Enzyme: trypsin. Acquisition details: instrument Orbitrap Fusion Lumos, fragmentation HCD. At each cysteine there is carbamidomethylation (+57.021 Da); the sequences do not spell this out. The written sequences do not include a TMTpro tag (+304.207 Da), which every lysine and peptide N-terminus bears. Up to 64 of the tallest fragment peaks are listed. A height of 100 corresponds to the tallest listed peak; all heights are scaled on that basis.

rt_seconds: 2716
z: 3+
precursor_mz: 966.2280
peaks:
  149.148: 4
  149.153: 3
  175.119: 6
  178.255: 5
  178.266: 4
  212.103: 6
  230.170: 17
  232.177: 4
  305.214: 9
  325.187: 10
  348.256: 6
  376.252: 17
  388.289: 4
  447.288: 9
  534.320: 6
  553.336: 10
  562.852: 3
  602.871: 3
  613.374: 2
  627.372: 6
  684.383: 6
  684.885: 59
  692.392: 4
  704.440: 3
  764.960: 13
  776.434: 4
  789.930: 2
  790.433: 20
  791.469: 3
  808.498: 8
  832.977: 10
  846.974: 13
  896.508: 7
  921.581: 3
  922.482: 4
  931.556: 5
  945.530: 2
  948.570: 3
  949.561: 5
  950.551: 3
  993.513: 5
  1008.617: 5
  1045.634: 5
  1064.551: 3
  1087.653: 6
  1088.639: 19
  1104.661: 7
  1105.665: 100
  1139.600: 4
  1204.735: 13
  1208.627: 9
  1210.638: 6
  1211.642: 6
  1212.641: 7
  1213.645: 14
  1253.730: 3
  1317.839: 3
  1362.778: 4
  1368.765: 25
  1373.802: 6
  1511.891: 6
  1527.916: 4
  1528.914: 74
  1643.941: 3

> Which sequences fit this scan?
AASGTKEDPNLVPSISNKR
How sure: confident

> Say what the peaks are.
175.119 is y(1)+; 808.498 is y(4)+; 921.581 is y(5)+; 1008.617 is y(6)+; 1105.665 is y(7)+; 553.336 is y(7)++; 1204.735 is y(8)+; 602.871 is y(8)++; 1528.914 is y(11)+; 764.960 is y(11)++; 1643.941 is y(12)+; 376.252 is b(1)+; 447.288 is b(2)+; 534.320 is b(3)+; 692.392 is b(5)+; 562.852 is b(6)++; 1253.730 is b(7)+; 627.372 is b(7)++; 1368.765 is b(8)+; 684.885 is b(8)++; 790.433 is b(10)++; 846.974 is b(11)++; 896.508 is b(12)++; 704.440 is y(3)-NH3+; 791.469 is y(4)-NH3+; 1087.653 is y(7)-H2O+; 1088.639 is y(7)-NH3+; 1511.891 is y(11)-NH3+; 348.256 is a(1)+; 212.103 is int. PN; 325.187 is int. PNL; 931.556 is int. PSISNK; 305.214 is intact tag